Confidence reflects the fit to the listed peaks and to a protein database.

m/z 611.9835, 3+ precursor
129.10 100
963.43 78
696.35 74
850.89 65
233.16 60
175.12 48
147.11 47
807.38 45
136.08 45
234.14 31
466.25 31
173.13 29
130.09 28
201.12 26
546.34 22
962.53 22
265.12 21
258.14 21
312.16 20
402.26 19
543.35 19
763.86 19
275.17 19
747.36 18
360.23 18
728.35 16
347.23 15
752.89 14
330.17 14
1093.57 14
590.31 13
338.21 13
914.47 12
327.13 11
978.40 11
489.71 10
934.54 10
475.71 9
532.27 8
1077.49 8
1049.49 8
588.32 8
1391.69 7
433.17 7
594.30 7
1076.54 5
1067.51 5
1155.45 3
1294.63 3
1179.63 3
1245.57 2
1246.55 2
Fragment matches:
147.11: y1 +K
546.34: y4 +RKD
934.54: y8
1179.63: y10 +NM
590.31: y10++
1294.63: y11 +D
1391.69: y12 +P
696.35: y12++
752.89: y13++ +L
201.12: b2 +IS
330.17: b3 +E
129.10: y1-H2O
130.09: y1-NH3
312.16: b3-H2O
173.13: a2
327.13: internal PDN
Suggested sequence: ISELPDNMLSTSRKDK
Confidence: firm, 99%
Mods: none | Calculated monoisotopic mass: 1832.9302 Da | Intensity explained: 36% | Bond coverage: 8 of 15 | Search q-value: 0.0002 | Protein match: MAX gene-associated protein (Mga, A2AWL7) | Order taken from the database: I1-S2, N7-M8, L9-S12, R13-D15

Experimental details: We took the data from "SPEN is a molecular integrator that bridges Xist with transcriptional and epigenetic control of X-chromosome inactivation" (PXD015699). Organism(s): Mus musculus. The sample: material: nuclear extract; extract: GFP-trap immunoprecipitate. Proteolytic enzyme: trypsin. The measurements used Q Exactive HF-X as the mass spectrometer and HCD for fragmentation.